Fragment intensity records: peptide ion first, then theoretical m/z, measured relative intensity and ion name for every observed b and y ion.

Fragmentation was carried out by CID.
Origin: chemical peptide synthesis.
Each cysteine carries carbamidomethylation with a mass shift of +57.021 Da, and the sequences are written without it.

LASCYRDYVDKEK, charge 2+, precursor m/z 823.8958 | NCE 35
276.155		7 (y2)
404.250		24 (y3)
519.277		7 (y4)
595.254		1 (b5)
618.346		3 (y5)
622.274		2 (b10(2+))
686.322		6 (b11(2+))
688.319		3 (y10(2+))
731.835		12 (y11(2+))
751.356		100 (b6)
767.354		5 (y12(2+))
781.409		22 (y6)
866.383		32 (b7)
896.436		4 (y7)
1029.446		9 (b8)
1052.537		2 (y8)
1128.514		30 (b9)
1215.600		2 (y9)
1243.541		74 (b10)
1371.636		21 (b11)
1462.663		2 (y11)
1500.679		5 (b12)

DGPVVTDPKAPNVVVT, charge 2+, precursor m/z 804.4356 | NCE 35
369.177		3 (b4)
468.245		10 (b5)
569.293		6 (b6)
628.366		4 (y6)
645.838		13 (b13(2+))
684.320		13 (b7)
695.372		79 (b14(2+))
718.411		1 (y14(2+))
744.906		100 (b15(2+))
746.922		2 (y15(2+))
909.468		2 (b9)
924.551		16 (y9)
980.505		7 (b10)
1039.578		4 (y10)
1140.626		12 (y11)
1239.694		3 (y12)
1290.669		8 (b13)
1389.737		5 (b14)

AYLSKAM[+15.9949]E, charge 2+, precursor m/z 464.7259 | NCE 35
148.060		1 (y1)
235.108		46 (b2)
295.096		1 (y2)
348.192		28 (b3)
366.133		3 (y3)
391.199		2 (b7(2+))
429.207		6 (y7(2+))
435.224		5 (b4)
494.228		7 (y4)
563.319		2 (b5)
581.260		53 (y5)
634.356		1 (b6)
694.344		100 (y6)
781.391		5 (b7)

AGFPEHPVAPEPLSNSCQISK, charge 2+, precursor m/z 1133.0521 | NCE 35
502.230		2 (b5)
567.285		1 (y10(2+))
631.806		8 (y11(2+))
635.318		3 (y5)
639.289		44 (b6)
671.843		1 (b13(2+))
715.851		3 (y13(2+))
722.350		4 (y6)
736.341		2 (b7)
765.385		2 (y14(2+))
813.911		6 (y15(2+))
815.897		2 (b16(2+))
835.410		29 (b8)
836.393		10 (y7)
882.441		9 (y16(2+))
906.447		65 (b9)
923.425		14 (y8)
946.962		2 (y17(2+))
959.941		5 (b18(2+))
995.489		44 (y18(2+))
1003.500		3 (b10)
1016.483		14 (b19(2+))
1036.509		2 (y9)
1059.999		5 (b20(2+))
1069.023		20 (y19(2+))
1097.533		3 (y20(2+))
1229.595		1 (b12)
1262.604		2 (y11)
1342.679		18 (b13)
1359.657		78 (y12)
1429.711		4 (b14)
1430.694		43 (y13)
1529.763		3 (y14)
1543.754		6 (b15)
1626.816		100 (y15)
1630.786		4 (b16)
1763.875		4 (y16)
1790.817		3 (b17)
1892.917		2 (y17)
1918.875		3 (b18)